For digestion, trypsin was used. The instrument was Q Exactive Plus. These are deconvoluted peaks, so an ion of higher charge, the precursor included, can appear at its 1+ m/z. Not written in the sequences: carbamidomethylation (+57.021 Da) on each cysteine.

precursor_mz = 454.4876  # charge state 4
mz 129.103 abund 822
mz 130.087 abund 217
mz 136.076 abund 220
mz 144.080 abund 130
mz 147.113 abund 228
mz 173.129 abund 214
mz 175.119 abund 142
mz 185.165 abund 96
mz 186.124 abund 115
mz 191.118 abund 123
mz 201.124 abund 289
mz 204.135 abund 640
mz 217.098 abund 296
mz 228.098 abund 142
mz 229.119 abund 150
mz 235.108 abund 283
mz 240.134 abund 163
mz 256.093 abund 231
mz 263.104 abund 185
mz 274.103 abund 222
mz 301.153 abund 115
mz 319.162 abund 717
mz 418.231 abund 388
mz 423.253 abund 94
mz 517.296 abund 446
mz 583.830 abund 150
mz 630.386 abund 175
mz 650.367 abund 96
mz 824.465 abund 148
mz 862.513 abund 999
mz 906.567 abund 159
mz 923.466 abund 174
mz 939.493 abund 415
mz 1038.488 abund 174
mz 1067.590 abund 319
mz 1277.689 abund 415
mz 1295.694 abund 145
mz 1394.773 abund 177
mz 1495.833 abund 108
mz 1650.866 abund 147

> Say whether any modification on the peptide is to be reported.
Yes, the peptide is modified: deamidation on N15.

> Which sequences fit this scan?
{"FDGTVEVKDGHLVVN(deam)GK": 0.99}

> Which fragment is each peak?
m/z 129.103: y(1)-H2O
m/z 130.087: y(1)-NH3
m/z 147.113: y(1)
m/z 173.129: TV-CO internal
m/z 186.124: y(2)-H2O
m/z 201.124: TV internal
m/z 204.135: y(2)
m/z 229.119: VE internal
m/z 235.108: a(2)
m/z 256.093: DGT-H2O internal
m/z 263.104: b(2)
m/z 274.103: DGT internal
m/z 301.153: y(3)-H2O
m/z 319.162: y(3)
m/z 418.231: y(4)
m/z 517.296: y(5)
m/z 583.830: y(11)++
m/z 630.386: y(6)
m/z 824.465: y(8)
m/z 939.493: y(9)
m/z 1067.590: y(10)
m/z 1277.689: y(12)-H2O
m/z 1295.694: y(12)
m/z 1394.773: y(13)

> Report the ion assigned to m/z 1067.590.
m/z: 1067.590 | Ion: y(10) | Description: the last 10 residues (KDGHLVVNGK), charge 1+

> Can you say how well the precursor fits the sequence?
Error in ppm: +0.1 (calculated m/z 454.4875).